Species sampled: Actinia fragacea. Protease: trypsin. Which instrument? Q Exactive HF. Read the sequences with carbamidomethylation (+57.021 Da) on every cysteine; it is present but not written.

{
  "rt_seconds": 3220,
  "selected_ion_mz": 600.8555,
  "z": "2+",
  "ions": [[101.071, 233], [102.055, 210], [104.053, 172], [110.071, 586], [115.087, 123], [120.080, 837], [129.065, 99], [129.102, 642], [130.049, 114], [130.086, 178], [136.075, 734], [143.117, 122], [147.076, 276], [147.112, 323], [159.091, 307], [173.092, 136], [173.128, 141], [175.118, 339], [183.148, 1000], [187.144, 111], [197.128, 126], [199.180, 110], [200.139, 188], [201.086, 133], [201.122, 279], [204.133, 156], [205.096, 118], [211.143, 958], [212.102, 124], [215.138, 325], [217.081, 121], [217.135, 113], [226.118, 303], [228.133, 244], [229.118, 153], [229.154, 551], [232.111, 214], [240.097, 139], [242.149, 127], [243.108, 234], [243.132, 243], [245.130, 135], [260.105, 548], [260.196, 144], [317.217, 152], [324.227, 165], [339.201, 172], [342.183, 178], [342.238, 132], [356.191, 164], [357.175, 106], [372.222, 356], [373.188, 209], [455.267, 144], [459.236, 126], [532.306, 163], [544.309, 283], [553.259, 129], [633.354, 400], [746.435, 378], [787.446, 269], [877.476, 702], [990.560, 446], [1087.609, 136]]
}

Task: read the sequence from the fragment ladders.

Neutral precursor mass: 1199.696 Da, from m/z 600.8555 at charge 2+.

From the C-terminus, the y series, with water plus one proton (19.018) as its origin:
y1 147.112: +128.094 = K
y2 204.133: +57.021 = G
y3 317.217: +113.084 = L/I
y5 532.306: +215.089 = a gap that fits N + T, or Q + S (order open)
y6 633.354: +101.048 = T
y7 746.435: +113.081 = L/I
y8 877.476: +131.041 = M
y9 990.560: +113.084 = L/I
y10 1087.609: +97.049 = P
Mass difference, last y ion to MH+: 113.09 = L/I

b fragments, read from the N-terminus, starting with one proton (1.007):
b2 211.143: +210.136 = a gap that fits L/I + P (order open)
b3 324.227: +113.084 = L/I
b4 455.267: +131.040 = M

Together the steps give LPLMLT<215.089>LGK, with each open stretch written as its mass. Leu and Ile weigh the same, so both are written L.

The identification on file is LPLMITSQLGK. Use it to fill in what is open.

The gap of 215.089 is SQ, calculated 215.091.
Peptide mass: 1199.695 Da (calculated).

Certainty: confident, 99%
Ions assigned:
- Imm-Q, 101.071
- Imm-M, 104.053
- y1-H2O, 129.102
- y1-NH3, 130.086
- y1, 147.112
- a2, 183.148
- y2, 204.133
- b2, 211.143
- y3, 317.217
- b3, 324.227
- int. PLM, 342.183
- b4, 455.267
- y5, 532.306
- y10²⁺, 544.309
- y6, 633.354
- y7, 746.435
- y8, 877.476
- y9, 990.560
- y10, 1087.609